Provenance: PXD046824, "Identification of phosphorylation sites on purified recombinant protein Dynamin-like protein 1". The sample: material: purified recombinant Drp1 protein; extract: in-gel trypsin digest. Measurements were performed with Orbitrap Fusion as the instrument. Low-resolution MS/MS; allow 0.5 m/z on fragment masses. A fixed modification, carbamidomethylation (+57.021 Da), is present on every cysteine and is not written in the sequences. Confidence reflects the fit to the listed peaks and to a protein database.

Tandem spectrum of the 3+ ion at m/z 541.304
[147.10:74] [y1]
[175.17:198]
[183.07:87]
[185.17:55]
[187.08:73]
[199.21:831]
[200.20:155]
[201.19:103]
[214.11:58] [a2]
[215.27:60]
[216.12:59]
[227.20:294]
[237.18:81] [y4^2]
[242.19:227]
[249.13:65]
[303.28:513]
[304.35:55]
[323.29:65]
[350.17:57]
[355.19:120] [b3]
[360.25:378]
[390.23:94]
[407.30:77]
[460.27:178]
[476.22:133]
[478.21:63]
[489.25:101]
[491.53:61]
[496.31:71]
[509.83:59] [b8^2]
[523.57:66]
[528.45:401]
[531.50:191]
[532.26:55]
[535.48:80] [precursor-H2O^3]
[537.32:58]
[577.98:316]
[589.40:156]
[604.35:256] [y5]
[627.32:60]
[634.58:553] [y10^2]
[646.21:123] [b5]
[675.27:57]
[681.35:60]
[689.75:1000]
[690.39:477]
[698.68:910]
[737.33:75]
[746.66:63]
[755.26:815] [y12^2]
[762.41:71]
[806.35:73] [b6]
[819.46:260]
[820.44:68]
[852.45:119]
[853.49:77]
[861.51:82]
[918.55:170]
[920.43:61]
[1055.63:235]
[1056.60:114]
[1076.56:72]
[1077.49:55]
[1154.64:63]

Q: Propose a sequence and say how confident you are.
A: LKIKYCDPMGRLK
Est. probability: 0.95
Next best: none close

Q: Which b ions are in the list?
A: b3, b5, b6 and b8.